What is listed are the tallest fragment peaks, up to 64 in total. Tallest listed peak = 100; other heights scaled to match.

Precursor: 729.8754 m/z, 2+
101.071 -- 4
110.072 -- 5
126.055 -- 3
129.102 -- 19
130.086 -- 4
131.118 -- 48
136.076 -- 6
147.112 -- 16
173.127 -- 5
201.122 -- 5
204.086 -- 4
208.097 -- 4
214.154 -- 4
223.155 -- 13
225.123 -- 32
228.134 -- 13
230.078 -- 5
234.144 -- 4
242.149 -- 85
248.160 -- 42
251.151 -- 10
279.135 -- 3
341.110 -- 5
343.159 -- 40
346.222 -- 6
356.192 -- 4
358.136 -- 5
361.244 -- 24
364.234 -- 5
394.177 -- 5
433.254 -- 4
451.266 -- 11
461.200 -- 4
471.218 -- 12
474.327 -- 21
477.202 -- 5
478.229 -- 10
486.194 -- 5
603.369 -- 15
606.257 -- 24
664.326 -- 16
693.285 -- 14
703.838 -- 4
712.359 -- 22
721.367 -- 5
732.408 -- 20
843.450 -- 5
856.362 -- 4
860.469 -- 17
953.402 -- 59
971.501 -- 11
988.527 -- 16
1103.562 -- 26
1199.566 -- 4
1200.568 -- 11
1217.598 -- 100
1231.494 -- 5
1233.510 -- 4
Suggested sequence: LQNDQQEELLTK
Probability: 99%
Other contenders: nothing close
Modified residues: none | Chemical formula: C61H103N17O24 | Theoretical neutral mass: 1457.7362 Da | Mass error: +0.0 ppm | Backbone bonds with an ion: 10 of 11 | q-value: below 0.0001 | From protein: PABS domain-containing protein (NEZAVI_LOCUS11106, A0A9P0HGS0) | Residues: 17-28 | Stretches of unproven order: L1-Q2
Explained peaks: 101.071 imm Q | 129.102 y1-H2O | 130.086 y1-NH3 | 147.112 y1 | 214.154 a2 | 225.123 b2-NH3 | 230.078 internal ND | 242.149 b2 | 248.160 y2 | 356.192 b3 | 358.136 internal QND | 361.244 y3 | 471.218 b4 | 474.327 y4 | 486.194 internal QNDQ | 603.369 y5 | 664.326 y11-H2O++ | 721.367 p-NH3++ | 732.408 y6 | 843.450 y7-NH3 | 860.469 y7 | 971.501 y8-NH3 | 988.527 y8 | 1103.562 y9 | 1200.568 y10-NH3 | 1217.598 y10

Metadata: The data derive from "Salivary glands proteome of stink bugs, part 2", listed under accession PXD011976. Biological source: Nezara viridula. Recorded for this sample: material: salivary glands; sex and stage: mature female; extract: soluble protein extract, trypsin digest. Proteins were digested with trypsin. Mass spectrometer used: Q Exactive Plus.